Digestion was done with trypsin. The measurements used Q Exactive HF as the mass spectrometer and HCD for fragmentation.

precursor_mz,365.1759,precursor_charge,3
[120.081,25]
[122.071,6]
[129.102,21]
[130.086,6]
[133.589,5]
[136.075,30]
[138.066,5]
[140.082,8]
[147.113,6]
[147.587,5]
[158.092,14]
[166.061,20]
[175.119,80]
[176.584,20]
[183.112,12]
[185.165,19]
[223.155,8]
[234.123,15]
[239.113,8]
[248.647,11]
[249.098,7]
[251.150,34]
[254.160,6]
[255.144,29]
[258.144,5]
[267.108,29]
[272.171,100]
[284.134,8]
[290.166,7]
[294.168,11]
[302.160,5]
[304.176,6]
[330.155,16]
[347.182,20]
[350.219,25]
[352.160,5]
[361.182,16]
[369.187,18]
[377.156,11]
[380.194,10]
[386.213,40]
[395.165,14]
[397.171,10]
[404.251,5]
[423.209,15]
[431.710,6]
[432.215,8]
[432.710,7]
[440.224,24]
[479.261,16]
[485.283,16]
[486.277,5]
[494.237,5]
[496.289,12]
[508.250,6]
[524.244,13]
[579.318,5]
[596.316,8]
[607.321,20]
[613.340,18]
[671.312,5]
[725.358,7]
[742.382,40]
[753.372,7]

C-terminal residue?
Arginine (R).

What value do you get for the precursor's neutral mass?
It is 1092.506 Da, since (m/z − 1.00728) × 3 gives that value.

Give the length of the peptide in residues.
Its length is 8 residues.

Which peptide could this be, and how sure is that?
RHEFYGER
Est. probability: 99%
Alternative assignments: nothing close

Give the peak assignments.
120.081: Imm-F, 136.075: Imm-Y, 147.587: b2++, 158.092: y1-NH3+, 175.119: y1+, 294.168: b2+, 361.182: y3+, 423.209: b3+, 524.244: y4+, 671.312: y5+
Another precursor seems to contribute: VIHEQVNPR/3 at m/z 364.53, with 272.171: y2+, 350.219: b3+, 386.213: y3+, 479.261: b4+, 485.283: y4+, 607.321: b5+, 613.340: y5+, 742.382: y6+